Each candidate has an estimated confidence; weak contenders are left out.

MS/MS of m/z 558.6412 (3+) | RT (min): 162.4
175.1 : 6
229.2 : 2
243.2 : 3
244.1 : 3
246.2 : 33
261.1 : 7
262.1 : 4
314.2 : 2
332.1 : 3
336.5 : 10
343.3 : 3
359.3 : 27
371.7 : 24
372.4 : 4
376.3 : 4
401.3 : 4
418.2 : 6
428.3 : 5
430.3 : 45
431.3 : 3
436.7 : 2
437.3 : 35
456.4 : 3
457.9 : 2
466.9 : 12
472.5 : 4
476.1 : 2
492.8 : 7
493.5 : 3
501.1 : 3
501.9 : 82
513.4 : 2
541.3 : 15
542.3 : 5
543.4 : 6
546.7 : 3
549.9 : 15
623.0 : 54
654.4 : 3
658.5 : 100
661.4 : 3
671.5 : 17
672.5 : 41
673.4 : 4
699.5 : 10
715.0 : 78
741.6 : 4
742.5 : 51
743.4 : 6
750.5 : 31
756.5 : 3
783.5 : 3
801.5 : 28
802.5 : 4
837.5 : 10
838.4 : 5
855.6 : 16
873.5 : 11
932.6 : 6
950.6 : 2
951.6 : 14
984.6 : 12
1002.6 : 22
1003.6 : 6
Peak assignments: 658.5 [b10++] | 501.9 [b7++] | 715.0 [b11++] | 623.0 [b9++] | 742.5 [b5+] | 430.3 [y4+] | 672.5 [y6+] | 437.3 [b6++] | 246.2 [y2+] | 750.5 [b12++] | 801.5 [y7+] | 359.3 [y3+] | 371.7 [b5++] | 1002.6 [b7+] | 671.5 [b4+] | 855.6 [b6-H2O+] | 541.3 [y5-H2O+] | 466.9 [y8++] | 984.6 [b7-H2O+] | 873.5 [b6+] | 336.5 [b4++ or y6++] | 932.6 [y8+] | 743.4 [b5+ iso1] | 543.4 [b3+] | 175.1 [y1+] | 428.3 [b6-H2O++] | 673.4 [y6+ iso1] | 802.5 [y7+ iso1] | 401.3 [y7++] | 472.5 [b2+] | 783.5 [y7-H2O+] | 431.3 [y4+ iso1] | 343.3 [b1+] | 229.2 [y2-NH3+]
Top candidate: [TMT6plex]-LEAQAMELEALAR - near certain
Mods: a TMT 6/10/11-plex tag on the N-terminus | Mass error: -0.2 ppm | Intensity explained: 85% | Bonds covered: 11 of 12 | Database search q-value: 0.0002 | Source protein: Coiled-coil alpha-helical rod protein 1 (CCHCR1, Q8TD31) | Protein's organism: Homo sapiens

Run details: Sample organism: Homo sapiens. Recorded for this sample: run type: fraction series; strain: Jurkat; material: cells; health: T-cell acute lymphoblastic leukemia cell line; time: 4 hours; tmt channels: vehicle (DMSO) x3, ALV1 1 µM, ALV2 1 µM; fraction: 23. Peptides were generated by digestion with trypsin. Fragmentation was carried out by CID, with Orbitrap Fusion Lumos as the instrument. Expect fragment mass errors of up to 0.5 m/z.